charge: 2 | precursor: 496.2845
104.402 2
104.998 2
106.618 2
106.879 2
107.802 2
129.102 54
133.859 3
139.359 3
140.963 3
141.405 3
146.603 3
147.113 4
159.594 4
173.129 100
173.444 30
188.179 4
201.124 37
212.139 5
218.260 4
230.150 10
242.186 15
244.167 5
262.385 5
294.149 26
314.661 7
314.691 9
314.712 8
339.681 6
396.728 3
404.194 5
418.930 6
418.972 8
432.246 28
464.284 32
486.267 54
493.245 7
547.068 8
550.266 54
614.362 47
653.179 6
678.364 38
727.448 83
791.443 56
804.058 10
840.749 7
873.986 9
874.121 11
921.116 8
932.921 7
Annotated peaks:
m/z 147.113: y1 +K
m/z 294.149: y2 +M(+15.99)
m/z 493.245: y4 +AQ
m/z 550.266: y5 +G
m/z 678.364: y6 +K
m/z 339.681: y6^2
m/z 791.443: y7 +L
m/z 201.124: b2 +SI
m/z 129.102: y1-H2O
m/z 230.150: y2-CH4SO
m/z 404.194: y3-H2O
m/z 486.267: y5-CH4SO
m/z 614.362: y6-CH4SO
m/z 727.448: y7-CH4SO
m/z 173.129: a2
m/z 464.284: p-CH4SO^2
Putative IDs:
  SILKGAQM(+15.99)K (0.99)
Modified residues: oxidation on M8
Chemical formula: C42H78N12O13S
Theoretical neutral mass: 990.5532 Da
Matched intensity: 72%
Source protein: Dynactin subunit 1 (DCTN1, Q14203)
Position in protein: 1112-1120
Taxon: Homo sapiens

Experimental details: The sample under study is from Homo sapiens. Note that the peptides were measured with no protease digestion. Instrument: Orbitrap Fusion.